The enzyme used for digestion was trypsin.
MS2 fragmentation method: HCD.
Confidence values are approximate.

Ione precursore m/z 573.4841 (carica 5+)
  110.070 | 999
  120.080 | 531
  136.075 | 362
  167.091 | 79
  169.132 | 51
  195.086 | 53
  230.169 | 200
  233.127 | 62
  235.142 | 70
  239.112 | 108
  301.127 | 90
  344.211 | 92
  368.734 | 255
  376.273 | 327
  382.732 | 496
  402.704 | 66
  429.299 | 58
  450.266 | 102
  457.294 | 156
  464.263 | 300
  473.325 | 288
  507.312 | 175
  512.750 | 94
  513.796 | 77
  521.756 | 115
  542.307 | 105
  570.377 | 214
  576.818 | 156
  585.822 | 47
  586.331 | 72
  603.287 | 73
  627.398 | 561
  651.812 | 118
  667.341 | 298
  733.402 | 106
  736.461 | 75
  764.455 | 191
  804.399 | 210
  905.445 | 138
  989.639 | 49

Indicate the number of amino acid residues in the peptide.
It contains 20 residues.

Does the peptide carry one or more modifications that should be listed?
Affirmative: a TMT 6/10/11-plex tag on the N-terminus, carbamidomethylation on C18 and a TMT 6/10/11-plex tag on K20.

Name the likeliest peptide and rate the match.
[TMT6plex]-NILGHYVGSFEDPYHTHC[Carbamidomethyl]MK[TMT6plex]
Confidence in the match: near certain

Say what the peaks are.
110.070: imm(H)
627.398: b4
120.080: imm(F)
382.732: b5++
136.075: imm(Y)
376.273: y1
464.263: b6++
667.341: y3
570.377: b3
804.399: y4
230.169: intact tag
764.455: b5
507.312: y2
457.294: b2
576.818: b9-H2O++
905.445: y5
651.812: y8++
521.756: y6++
239.112: HT internal
542.307: b8++
512.750: y6-H2O++
344.211: b1
301.127: HY internal
167.091: GH-CO internal
513.796: b7++
736.461: a5
603.287: y7++
402.704: y4++
429.299: a2
195.086: GH internal
585.822: b9++

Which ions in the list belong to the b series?
b1, b2, b3, b4, b5, b6, b7, b8 and b9.

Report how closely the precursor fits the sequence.
A theoretical m/z of 573.4870 puts the error at -5.1 ppm.

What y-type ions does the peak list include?
y1, y2, y3, y4, y5, y6, y7 and y8.

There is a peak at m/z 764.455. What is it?
The peak at m/z 764.455 is b5: the first 5 residues (NILGH), charge 1+.